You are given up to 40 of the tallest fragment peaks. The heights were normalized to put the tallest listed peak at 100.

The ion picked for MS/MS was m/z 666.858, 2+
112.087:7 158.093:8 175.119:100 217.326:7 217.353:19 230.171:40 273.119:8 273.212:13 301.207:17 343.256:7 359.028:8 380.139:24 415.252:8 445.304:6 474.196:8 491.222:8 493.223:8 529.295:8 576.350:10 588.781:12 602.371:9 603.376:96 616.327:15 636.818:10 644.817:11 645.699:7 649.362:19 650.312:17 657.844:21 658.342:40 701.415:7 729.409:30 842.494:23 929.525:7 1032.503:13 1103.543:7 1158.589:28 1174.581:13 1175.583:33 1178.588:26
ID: [+229.1629]-ANNSLISNDR
Match confidence: almost certain, 99%
Other contenders: none
Chemical formula: C51[13C]4H94N17[15N]O20
Calculated monoisotopic mass: 1331.6996 Da
Share of listed intensity explained: 54%
Cleavages seen: 8 of 9
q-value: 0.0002
Measured neutral mass: 1331.701 Da
What each peak is: {"imm R-NH3": 112.087, "y1-NH3": 158.093, "y1": 175.119, "intact tag": 230.171, "y2-NH3": 273.119, "a1": 273.212, "b1": 301.207, "b2": 415.252, "y4-NH3": 474.196, "y4": 491.222, "b3": 529.295, "b4": 616.327, "precursor-H2O(2+)": 657.844, "precursor-NH3(2+)": 658.342, "a5": 701.415, "b5": 729.409, "b6": 842.494, "b7": 929.525, "y9": 1032.503, "b9": 1158.589}

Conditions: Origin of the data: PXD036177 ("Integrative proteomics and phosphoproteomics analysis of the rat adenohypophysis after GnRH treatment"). The sample is from Rattus norvegicus. Experimental condition: material: adenohypophysis; multiplexed conditions: negative control and GnRH (gonadorelin) treated. The protease used was trypsin. Which instrument and fragmentation? Q Exactive HF and HCD.